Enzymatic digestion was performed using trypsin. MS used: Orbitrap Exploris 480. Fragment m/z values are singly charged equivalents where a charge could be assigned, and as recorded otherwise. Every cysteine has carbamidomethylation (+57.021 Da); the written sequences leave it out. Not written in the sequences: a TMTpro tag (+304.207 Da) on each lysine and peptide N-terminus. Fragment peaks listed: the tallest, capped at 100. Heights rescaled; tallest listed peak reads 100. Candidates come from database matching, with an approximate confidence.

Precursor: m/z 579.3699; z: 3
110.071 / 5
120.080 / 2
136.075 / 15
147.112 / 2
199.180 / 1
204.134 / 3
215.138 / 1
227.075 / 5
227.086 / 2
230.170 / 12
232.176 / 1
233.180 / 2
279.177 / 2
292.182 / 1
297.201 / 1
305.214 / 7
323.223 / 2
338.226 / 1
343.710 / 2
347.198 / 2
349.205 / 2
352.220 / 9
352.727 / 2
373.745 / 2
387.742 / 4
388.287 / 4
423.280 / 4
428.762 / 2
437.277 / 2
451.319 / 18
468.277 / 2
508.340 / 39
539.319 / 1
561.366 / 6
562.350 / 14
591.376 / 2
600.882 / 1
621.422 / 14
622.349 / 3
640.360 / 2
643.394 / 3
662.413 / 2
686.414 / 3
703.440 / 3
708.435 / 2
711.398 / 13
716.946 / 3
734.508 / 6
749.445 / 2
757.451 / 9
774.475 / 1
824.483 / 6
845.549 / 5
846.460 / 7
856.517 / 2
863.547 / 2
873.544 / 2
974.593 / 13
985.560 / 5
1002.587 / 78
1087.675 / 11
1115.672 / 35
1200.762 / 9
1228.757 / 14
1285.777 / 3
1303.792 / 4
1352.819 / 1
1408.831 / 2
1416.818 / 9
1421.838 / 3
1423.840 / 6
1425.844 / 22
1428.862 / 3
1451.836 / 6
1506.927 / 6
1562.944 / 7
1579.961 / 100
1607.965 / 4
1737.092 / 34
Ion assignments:
  305.214 cleaved tag
  343.710 b3-NH3 2+
  352.220 b3 2+
  387.742 b4 2+
  428.762 b5-NH3 2+
  437.277 b5 2+
  451.319 y1
  508.340 y2
  621.422 y3
  643.394 b9 2+
  686.414 b3-NH3
  703.440 b3
  734.508 y4
  757.451 b4-NH3
  774.475 b4
  845.549 a5
  856.517 b5-NH3
  863.547 y5
  873.544 b5
  974.593 a6
  985.560 b6-NH3
  1002.587 b6
  1087.675 a7
  1115.672 b7
  1200.762 a8
  1228.757 b8
  1285.777 b9
Possible identities:
1) RIEAVELLGK (confidence 99%)
Molecular formula: C66[13C]14H140N16[15N]4O21; Precursor mass error: +1.5 ppm; Matched intensity: 46%; Bonds covered: 7 of 9; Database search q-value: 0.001; Observed mass: 1735.088 Da